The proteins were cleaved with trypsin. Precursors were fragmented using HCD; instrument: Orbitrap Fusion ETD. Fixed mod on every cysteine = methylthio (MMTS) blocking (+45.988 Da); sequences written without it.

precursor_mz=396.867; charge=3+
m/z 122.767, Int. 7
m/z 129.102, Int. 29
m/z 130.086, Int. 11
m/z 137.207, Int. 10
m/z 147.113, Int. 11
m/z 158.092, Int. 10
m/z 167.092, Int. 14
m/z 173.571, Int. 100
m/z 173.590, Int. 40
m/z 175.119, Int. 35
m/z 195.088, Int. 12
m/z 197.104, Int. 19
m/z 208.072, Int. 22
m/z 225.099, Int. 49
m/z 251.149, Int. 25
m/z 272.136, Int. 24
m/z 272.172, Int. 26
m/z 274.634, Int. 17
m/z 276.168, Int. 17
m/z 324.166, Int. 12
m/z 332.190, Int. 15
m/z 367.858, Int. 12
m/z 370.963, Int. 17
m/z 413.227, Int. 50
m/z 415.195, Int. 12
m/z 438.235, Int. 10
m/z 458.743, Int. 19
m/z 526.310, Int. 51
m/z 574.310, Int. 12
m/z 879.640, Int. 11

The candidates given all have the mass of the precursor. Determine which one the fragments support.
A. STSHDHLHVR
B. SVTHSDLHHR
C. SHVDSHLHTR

C.

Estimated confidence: 99%
Peak labels: [(158.092, "y(1)-NH3"), (175.119, "y(1)"), (197.104, "a(2)"), (225.099, "b(2)"), (276.168, "y(2)"), (324.166, "b(3)"), (332.190, "y(5)++"), (367.858, "y(9)+++"), (413.227, "y(3)"), (526.310, "y(4)")]